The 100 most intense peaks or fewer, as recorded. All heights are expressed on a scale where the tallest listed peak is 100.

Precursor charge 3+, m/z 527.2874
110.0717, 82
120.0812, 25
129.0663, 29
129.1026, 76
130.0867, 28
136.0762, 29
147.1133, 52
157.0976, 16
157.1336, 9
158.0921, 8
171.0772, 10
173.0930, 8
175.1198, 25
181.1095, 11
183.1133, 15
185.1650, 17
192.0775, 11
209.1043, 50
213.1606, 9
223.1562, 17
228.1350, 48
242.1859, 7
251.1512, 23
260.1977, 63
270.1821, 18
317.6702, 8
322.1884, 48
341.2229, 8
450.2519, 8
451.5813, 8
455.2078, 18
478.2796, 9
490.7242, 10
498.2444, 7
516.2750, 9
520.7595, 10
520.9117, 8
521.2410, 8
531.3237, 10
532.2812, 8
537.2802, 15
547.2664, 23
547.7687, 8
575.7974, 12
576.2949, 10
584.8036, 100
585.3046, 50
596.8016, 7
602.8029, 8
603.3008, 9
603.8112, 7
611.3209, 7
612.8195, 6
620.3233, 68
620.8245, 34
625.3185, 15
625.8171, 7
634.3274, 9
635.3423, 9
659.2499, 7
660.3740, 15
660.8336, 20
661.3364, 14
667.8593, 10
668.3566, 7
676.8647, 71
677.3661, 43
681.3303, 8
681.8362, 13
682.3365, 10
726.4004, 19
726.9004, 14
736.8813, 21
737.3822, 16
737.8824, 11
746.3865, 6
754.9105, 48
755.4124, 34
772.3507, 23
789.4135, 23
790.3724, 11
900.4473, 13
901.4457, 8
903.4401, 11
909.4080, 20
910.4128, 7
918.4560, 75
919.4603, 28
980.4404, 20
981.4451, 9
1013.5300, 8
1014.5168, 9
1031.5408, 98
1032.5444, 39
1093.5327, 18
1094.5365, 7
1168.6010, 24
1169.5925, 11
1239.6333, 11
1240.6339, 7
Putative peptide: AGVLAHLEEERDLK 99%
Formula: C68H114N20O23
Calculated monoisotopic mass: 1578.8366 Da
Mass error: +2.4 ppm
Explained intensity: 73%
Bond coverage: 12 of 13
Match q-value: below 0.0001
Stretches of unproven order: R11-D12
Explained peaks: 110.07 (imm H), 129.07 (b2), 129.10 (y1-H2O), 130.09 (y1-NH3), 147.11 (y1), 157.10 (internal GV), 181.11 (internal AH-CO), 185.17 (internal VL-CO), 209.10 (internal AH), 213.16 (internal VL), 223.16 (internal HL-CO), 228.14 (b3), 242.19 (y2-H2O), 251.15 (internal HL), 260.20 (y2), 270.18 (internal GVL), 322.19 (internal LAH), 341.22 (b4), 451.58 (y11^3), 516.28 (y8^2), 531.32 (y4), 575.80 (y9-H2O^2), 576.29 (y9-H2O^2+i), 584.80 (y9^2), 585.30 (y9^2+i), 611.32 (y10-H2O^2), 620.32 (y10^2), 620.82 (y10^2+i), 660.37 (y5), 660.83 (b12^2), 661.34 (b12^2+i), 667.86 (y11-H2O^2), 668.36 (y11-H2O^2+i), 676.86 (y11^2), 677.37 (y11^2+i), 726.40 (y12^2), 726.90 (y12^2+i), 754.91 (y13^2), 755.41 (y13^2+i), 789.41 (y6), 900.45 (y7-H2O), 901.45 (y7-H2O+i), 918.46 (y7), 919.46 (y7+i), 1013.53 (y8-H2O), 1014.52 (y8-NH3), 1031.54 (y8), 1032.54 (y8+i), 1168.60 (y9), 1239.63 (y10), 1240.63 (y10+i)

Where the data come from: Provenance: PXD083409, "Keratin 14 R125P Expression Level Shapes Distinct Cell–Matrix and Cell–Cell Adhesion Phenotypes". Origin (species): Homo sapiens. The sample: material: integrin adhesion complexes from keratinocytes; time: 72 h culture; extract: DTBP-crosslinked integrin adhesion complex isolation, in-gel trypsin digestion. The digesting enzyme was trypsin. Instrument of acquisition: Q Exactive HF.